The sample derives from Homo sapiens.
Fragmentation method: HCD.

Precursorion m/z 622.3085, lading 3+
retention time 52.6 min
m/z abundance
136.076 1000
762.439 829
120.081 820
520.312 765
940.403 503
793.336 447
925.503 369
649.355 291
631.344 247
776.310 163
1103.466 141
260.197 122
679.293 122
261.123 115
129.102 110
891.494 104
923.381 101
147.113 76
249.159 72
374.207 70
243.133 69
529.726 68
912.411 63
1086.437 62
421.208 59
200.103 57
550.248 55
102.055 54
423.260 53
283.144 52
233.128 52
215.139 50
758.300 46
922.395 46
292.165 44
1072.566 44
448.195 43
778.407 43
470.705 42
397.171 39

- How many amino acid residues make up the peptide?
  14 amino acid residues.

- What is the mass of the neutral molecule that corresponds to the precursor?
  1863.904 Da, where the mass equals 3 times (m/z − 1.00728).

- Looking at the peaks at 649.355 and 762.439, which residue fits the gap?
  It works out to 113.084, which fits leucine or isoleucine (L/I) (residue mass 113.084).

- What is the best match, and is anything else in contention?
  KYEEENFYLEPYLK - 99%

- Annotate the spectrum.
  y1 +K = 147.113, y2 +L = 260.197, y3 +Y = 423.260, y4 +P = 520.312, y5 +E = 649.355, y6 +L = 762.439, y7 +Y = 925.503, y8 +F = 1072.566, b2 +KY = 292.165, b3 +E = 421.208, b4 +E = 550.248, b5 +E = 679.293, b6 +N = 793.336, b6^2 = 397.171, b7 +F = 940.403, b7^2 = 470.705, b8 +Y = 1103.466, y1-H2O = 129.102, y5-H2O = 631.344, b6-NH3 = 776.310, b7-H2O = 922.395, b7-NH3 = 923.381, b8-NH3 = 1086.437, a7 = 912.411, int LE-CO = 215.139, int PY-CO = 233.128, int LE = 243.133, int PY = 261.123, int PYL = 374.207, imm(E) = 102.055, imm(F) = 120.081, imm(Y) = 136.076

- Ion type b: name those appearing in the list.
  b2, b3, b4, b5, b6, b7 and b8.

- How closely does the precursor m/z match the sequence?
  From the calculated m/z, 622.3050, an error of +5.7 ppm follows.

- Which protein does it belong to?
  Cytochrome b-c1 complex subunit 7 (UQCRB, P14927), residues 83 to 96.

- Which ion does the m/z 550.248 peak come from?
  The ion b4 gives the peak at m/z 550.248; it corresponds to the first 4 residues (KYEE), charge 1+.